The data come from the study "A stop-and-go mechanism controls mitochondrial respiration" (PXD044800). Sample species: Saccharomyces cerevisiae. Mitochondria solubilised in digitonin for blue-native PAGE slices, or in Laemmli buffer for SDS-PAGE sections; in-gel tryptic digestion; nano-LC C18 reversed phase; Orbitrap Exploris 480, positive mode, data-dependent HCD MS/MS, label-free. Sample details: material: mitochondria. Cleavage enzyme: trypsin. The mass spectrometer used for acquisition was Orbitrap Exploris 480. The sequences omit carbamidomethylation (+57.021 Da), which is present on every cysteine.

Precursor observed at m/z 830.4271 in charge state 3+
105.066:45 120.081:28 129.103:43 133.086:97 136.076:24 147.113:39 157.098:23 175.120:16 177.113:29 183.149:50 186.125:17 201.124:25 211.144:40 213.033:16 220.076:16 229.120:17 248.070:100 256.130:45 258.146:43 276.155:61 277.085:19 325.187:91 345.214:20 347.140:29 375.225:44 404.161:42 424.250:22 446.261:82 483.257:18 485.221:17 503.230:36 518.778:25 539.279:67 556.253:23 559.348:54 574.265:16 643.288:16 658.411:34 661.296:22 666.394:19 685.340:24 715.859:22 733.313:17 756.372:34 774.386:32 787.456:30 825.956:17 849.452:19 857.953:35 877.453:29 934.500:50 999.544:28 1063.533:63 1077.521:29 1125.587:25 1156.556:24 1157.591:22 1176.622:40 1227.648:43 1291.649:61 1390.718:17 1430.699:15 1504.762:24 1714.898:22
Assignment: SCVGVASLPLNVDLEM[Oxidation]EVIAVEK with an M+1 precursor (90%)
Theoretical neutral mass: 2487.2601 Da | Precursor neutral mass: 2488.259 Da (M+1 peak) | Order not fixed by the main ion series: S1-C2, P9-L10
Assigned peaks: 248.070 b2, 325.187 internal PLN, 446.261 y4, 1063.533 y9, 276.155 y2, 1291.649 y11, 559.348 y5, 934.500 y8, 183.149 internal LP-CO, 375.225 y3, 129.103 y1-H2O, 258.146 y2-H2O, 1227.648 y11-CH4SO, 404.161 b4, 211.144 internal LP, 1176.622 y10, 147.113 y1, 503.230 b5, 857.953 y15++, 756.372 b8-H2O, 658.411 y6, 774.386 b8, 787.456 y7, 347.140 b3, 999.544 y9-CH4SO, 201.124 internal SL, 1504.762 y13, 157.098 internal VG, 556.253 b6-H2O, 661.296 b7, 1714.898 y15, 277.085 internal EM[Oxidation], 849.452 y15-NH3++, 1390.718 y12, 229.120 internal DL, 825.956 y15-CH4SO++, 485.221 b5-H2O, 643.288 b7-H2O, 574.265 b6, 220.076 a2